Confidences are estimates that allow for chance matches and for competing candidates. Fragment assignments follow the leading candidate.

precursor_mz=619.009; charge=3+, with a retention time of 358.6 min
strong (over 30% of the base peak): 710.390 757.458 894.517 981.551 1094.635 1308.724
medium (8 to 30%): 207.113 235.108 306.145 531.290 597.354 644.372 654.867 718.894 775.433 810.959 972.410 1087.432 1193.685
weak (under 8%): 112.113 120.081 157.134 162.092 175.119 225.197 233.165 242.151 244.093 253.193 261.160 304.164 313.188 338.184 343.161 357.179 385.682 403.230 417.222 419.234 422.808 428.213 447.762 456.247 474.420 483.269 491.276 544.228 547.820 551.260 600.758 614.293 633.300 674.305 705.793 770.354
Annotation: 175.119 is y1, 304.164 is y2, 403.230 is y3, 531.290 is y4, 644.372 is y5, 757.458 is y6, 894.517 is y7, 447.762 is y7^2, 981.551 is y8, 491.276 is y8^2, 1094.635 is y9, 547.820 is y9^2, 597.354 is y10^2, 1308.724 is y11, 654.867 is y11^2, 718.894 is y12^2, 775.433 is y13^2, 810.959 is y14^2, 235.108 is b2, 306.145 is b3, 419.234 is b4, 710.390 is y12-NH3^2, 207.113 is a2, 242.151 is int LQ, 244.093 is int QD, 313.188 is int ALQ, 338.184 is int LSH, 343.161 is int QDV, 357.179 is int LQD, 428.213 is int ALQD, 456.247 is int LQDV, 120.081 is imm. F
Putative IDs:
1. SFALQDVLSHLLQVER: 99%
Monoisotopic mass: 1853.9999 Da | Backbone bonds with an ion: 14 of 15 | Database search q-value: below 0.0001 | Source protein: Uncharacterized protein (BN1205_046600, B9PUI7) | Taxon: Toxoplasma gondii | Measured neutral mass: 1854.005 Da | Residues the ladder does not order: S1-F2

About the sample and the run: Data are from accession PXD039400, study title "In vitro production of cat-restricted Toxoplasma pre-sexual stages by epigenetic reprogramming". The study's record names Homo sapiens and Toxoplasma gondii RH. The study tests whether the transcription factors AP2XII-1 and AP2XI-2 repress merozoite genes in Toxoplasma tachyzoites. Human fibroblasts were infected with an RH strain in which both factors carry auxin-inducible degrons. The cells were treated with indole-3-acetic acid for 24, 32 or 48 h or mock-treated, and whole-proteome changes were measured in three biological replicates per condition. Conditions of this sample: strain: RH AP2XII-1 mAID / AP2XI-2 mAID; material: infected human foreskin fibroblast cells; genotype: AP2XII-1 and AP2XI-2 conditional double knockdown (auxin-inducible degron); treatment: indole-3-acetic acid (AP2 depletion); time: 48 h; medium: DMEM with 10% fetal bovine serum. Cleavage enzyme: trypsin. The experiment used Q Exactive HF as its mass spectrometer.